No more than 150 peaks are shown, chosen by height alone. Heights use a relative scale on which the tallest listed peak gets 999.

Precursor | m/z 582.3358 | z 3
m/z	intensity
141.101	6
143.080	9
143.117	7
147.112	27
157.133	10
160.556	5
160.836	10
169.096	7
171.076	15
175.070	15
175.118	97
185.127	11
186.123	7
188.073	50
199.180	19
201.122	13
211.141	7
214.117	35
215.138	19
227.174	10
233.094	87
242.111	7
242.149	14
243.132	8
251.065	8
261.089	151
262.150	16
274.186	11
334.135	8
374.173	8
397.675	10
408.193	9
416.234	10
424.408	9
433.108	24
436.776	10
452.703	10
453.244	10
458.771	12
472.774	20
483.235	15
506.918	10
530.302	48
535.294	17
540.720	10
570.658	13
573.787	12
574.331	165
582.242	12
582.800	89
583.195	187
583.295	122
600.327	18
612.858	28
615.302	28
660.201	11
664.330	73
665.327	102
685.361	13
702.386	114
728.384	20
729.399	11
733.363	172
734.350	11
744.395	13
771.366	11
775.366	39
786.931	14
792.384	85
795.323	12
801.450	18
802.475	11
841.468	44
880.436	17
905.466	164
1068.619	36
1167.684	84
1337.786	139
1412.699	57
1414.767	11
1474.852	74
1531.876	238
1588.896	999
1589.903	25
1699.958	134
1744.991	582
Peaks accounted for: 175.118 = y1 +R, 274.186 = y2 +V, 574.331 = y6, 702.386 = y7 +Q, 801.450 = y8 +V, 1068.619 = y11 +PGI, 612.858 = y12^2 +R, 1337.786 = y13 +L, 1474.852 = y14 +H, 1531.876 = y15 +G, 1588.896 = y16 +G, 530.302 = y16^3, 214.117 = b2 +[Carbamidomethyl]-VG, 408.193 = b4 +GH, 416.234 = b8^2, 472.774 = b9^2 +I, 685.361 = y7-NH3, 186.123 = a2, 1744.991 = precursor, 1589.903 = y16 iso1
Rank 1: [Carbamidomethyl]-VGGHLRPGIVQSGGVVR - moderate; else VGGH[Carbamidomethyl]LRPGIVQSGGVVR - very low
Positional isomers that this scan does not fully resolve.
Measured neutral mass: 1743.986 Da

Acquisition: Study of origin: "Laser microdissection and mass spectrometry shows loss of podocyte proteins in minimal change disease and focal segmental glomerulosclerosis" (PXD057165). The origin of the sample is Homo sapiens. Protein digestion was performed with trypsin. MS instrument: Q Exactive.